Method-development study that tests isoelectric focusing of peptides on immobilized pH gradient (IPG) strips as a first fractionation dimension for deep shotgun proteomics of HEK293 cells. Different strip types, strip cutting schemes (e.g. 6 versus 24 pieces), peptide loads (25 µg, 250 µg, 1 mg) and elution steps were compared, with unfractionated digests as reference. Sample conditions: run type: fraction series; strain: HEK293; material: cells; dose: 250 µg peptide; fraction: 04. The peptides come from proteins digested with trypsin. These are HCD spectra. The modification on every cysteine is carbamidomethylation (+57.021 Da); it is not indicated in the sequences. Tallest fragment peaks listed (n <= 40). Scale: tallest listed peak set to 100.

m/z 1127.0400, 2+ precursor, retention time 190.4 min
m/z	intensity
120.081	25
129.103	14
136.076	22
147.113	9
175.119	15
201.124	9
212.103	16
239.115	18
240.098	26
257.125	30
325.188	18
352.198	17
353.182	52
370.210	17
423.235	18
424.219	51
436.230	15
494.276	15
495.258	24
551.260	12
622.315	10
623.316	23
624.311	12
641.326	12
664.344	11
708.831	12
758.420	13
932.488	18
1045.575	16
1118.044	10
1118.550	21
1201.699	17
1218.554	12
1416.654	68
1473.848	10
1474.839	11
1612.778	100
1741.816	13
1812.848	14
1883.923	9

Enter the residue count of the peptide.
It has 20 residues.

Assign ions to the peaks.
- 175.119: y1 +R
- 436.230: y4 +GFG
- 622.315: y5 +W
- 1218.554: y10
- 1416.654: y12 +PT
- 708.831: y12^2
- 1612.778: y14 +PV
- 1741.816: y15 +E
- 1812.848: y16 +A
- 257.125: b2 +QQ
- 370.210: b3 +L
- 641.326: b6 +AAE
- 239.115: b2-H2O
- 240.098: b2-NH3
- 352.198: b3-H2O
- 353.182: b3-NH3
- 423.235: b4-H2O
- 424.219: b4-NH3
- 494.276: b5-H2O
- 495.258: b5-NH3
- 623.316: b6-H2O
- 1118.044: precursor-H2O^2
- 120.081: F immonium
- 1118.550: precursor-H2O^2+i

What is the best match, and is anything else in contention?
QQLAAEPVPTGFFNMWGFGR (confidence 90%)

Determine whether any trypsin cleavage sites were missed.
Missed sites: 0.

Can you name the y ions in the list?
y1, y4, y5, y10, y12, y14, y15 and y16.

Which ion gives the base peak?
m/z: 1612.778 | Ion: y14 | Description: the last 14 residues (PVPTGFFNMWGFGR), charge 1+

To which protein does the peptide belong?
WD repeat-containing protein 41 (WDR41, Q9HAD4), residues 355 to 374.